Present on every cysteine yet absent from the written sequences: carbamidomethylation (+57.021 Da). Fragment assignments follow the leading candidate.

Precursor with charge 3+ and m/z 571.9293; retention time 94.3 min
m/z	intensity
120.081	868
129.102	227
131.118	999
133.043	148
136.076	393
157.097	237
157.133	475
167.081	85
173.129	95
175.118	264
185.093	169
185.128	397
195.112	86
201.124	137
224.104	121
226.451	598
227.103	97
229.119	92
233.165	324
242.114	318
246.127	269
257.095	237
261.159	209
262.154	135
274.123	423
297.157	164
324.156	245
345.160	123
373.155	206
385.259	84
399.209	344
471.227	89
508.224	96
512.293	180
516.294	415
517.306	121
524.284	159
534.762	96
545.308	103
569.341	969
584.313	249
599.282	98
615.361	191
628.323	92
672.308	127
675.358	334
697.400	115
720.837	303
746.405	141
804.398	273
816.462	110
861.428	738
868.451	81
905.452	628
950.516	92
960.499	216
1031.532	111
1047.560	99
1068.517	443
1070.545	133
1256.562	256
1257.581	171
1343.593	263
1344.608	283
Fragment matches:
175.118 y1
262.154 y2
399.209 y3
512.293 y4
675.358 y5
804.398 y6
905.452 y7
1068.517 y8
534.762 y8²⁺
1256.562 y10
1343.593 y11
672.308 y11²⁺
720.837 y12²⁺
274.123 b2
246.127 a2
224.104 internal PSG-H2O
242.114 internal PSG
373.155 internal PSGM
133.043 immonium C(cam)
136.076 immonium Y
1344.608 y11 isotope
Putative IDs:
- LCPSGMYTEYIHSR (0.99)
Precursor error: +0.6 ppm | Share of listed intensity explained: 36% | Cleavages seen: 11 of 13 | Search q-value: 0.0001 | Organism: Homo sapiens | Order taken from the database: L1-C2, G5-M6
Apparently also in the isolation window: LFVGGAPPEFQPSPLR, 3+, precursor 571.31. Ions: b2 261.159, y3 385.259, b6 545.308, y5 569.341, y6 697.400

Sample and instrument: The biological material was derived from Homo sapiens. The sample: material: decellularized placental extracellular matrix. The digesting enzyme was trypsin. Instrument of acquisition: Orbitrap Exploris 480.